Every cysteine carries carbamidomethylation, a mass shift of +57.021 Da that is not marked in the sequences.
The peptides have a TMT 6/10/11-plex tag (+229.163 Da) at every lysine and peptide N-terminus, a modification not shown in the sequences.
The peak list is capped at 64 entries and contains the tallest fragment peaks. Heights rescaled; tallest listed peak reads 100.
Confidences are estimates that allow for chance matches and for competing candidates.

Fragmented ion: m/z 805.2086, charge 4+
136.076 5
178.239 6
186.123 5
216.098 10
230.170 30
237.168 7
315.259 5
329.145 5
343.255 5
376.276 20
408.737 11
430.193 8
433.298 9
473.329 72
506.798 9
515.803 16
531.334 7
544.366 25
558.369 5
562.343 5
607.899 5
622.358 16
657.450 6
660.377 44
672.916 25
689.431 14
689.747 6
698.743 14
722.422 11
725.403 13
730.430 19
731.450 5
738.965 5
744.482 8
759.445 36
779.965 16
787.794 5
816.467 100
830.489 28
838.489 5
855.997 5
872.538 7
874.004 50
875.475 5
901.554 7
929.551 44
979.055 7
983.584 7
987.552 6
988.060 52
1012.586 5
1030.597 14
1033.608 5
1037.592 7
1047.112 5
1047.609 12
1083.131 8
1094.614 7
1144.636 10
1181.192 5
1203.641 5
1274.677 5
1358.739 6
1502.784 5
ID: ISTEVGITNVDLSTVDKDQSIAPK (99%)
Formula: C132[13C]12H244N31[15N]3O47; Precursor error: -0.3 ppm; Intensity explained: 75%; Bonds covered: 21 of 23; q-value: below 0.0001; Neutral mass: 3216.805 Da; Order taken from the database: S2-T3, K17-D18
Matched peaks:
816.47: b6
473.33: y2
988.06: y14(2+)
874.00: y12(2+)
929.55: b7
660.38: b4
759.45: b5
230.17: whole tag
830.49: y11(2+)
544.37: y3
672.92: y8(2+)
376.28: y1
730.43: y9(2+)
779.97: y10(2+)
1030.60: b8
1144.64: b9
216.10: internal TN
430.19: internal TNVD
744.48: y5
531.33: b3
237.17: y2(2+)
1037.59: y15(2+)
872.54: y6
1094.61: y16(2+)
979.06: y14-H2O(2+)
901.55: a7
657.45: y4
1358.74: b11
315.26: a1
1012.59: b8-H2O
343.26: b1
329.15: internal NVD
731.45: a5

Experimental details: Origin (species): Felis catus. Sample conditions: material: kidney medulla. Peptides were produced with trypsin as the protease. The measurements were made on Orbitrap Fusion Lumos.